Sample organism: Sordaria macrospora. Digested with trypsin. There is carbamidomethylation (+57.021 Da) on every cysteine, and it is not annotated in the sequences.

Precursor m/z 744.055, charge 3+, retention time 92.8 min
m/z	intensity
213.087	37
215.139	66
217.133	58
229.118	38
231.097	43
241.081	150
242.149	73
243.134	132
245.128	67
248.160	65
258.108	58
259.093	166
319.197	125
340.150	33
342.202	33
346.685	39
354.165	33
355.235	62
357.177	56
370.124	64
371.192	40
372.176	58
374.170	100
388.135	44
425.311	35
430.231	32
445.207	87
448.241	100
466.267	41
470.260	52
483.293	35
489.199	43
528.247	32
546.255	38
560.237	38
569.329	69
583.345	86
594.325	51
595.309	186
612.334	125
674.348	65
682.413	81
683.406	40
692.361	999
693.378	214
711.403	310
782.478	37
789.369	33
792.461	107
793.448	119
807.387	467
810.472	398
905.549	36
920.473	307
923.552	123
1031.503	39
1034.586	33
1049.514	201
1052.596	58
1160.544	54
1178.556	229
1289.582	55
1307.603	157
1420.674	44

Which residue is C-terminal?
Lysine [K].

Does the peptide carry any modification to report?
No.

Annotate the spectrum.
- 248.16: y2 +TK
- 319.20: y3 +A
- 448.24: y4 +E
- 595.31: y5 +F
- 692.36: y6 +P
- 346.69: y6 2+
- 807.39: y7 +D
- 920.47: y8 +L
- 1049.51: y9 +E
- 1178.56: y10 +E
- 1307.60: y11 +E
- 1420.67: y12 +I
- 242.15: b2 +QL
- 355.24: b3 +L
- 483.29: b4 +Q
- 612.33: b5 +E
- 711.40: b6 +V
- 810.47: b7 +V
- 923.55: b8 +I
- 1052.60: b9 +E
- 430.23: y4-H2O
- 674.35: y6-H2O
- 789.37: y7-H2O
- 1031.50: y9-H2O
- 1160.54: y10-H2O
- 1289.58: y11-H2O
- 466.27: b4-NH3
- 594.33: b5-H2O
- 792.46: b7-H2O
- 793.45: b7-NH3
- 905.55: b8-H2O
- 1034.59: b9-H2O
- 683.41: a6
- 782.48: a7
- 213.09: int DP
- 215.14: int IE-CO
- 217.13: int PF-CO
- 229.12: int EV
- 231.10: int EE-CO
- 241.08: int EE-H2O
- 243.13: int IE
- 245.13: int PF
- 258.11: int QE
- 259.09: int EE
- 342.20: int VIE
- 354.17: int IEE-H2O
- 357.18: int QEV
- 370.12: int EEE-H2O
- 371.19: int LQE
- 372.18: int IEE
- 374.17: int PFE
- 388.14: int EEE
- 445.21: int PFEA
- 470.26: int LQEV
- 489.20: int DPFE
- 546.26: int PFEAT

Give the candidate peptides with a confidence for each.
QLLQEVVIEEELDPFEATK (prob. 0.99)

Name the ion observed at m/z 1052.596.
Ion: b9. m/z: 1052.596. Corresponds to the first 9 residues (QLLQEVVIE), charge 1+.

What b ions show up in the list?
b2, b3, b4, b5, b6, b7, b8 and b9.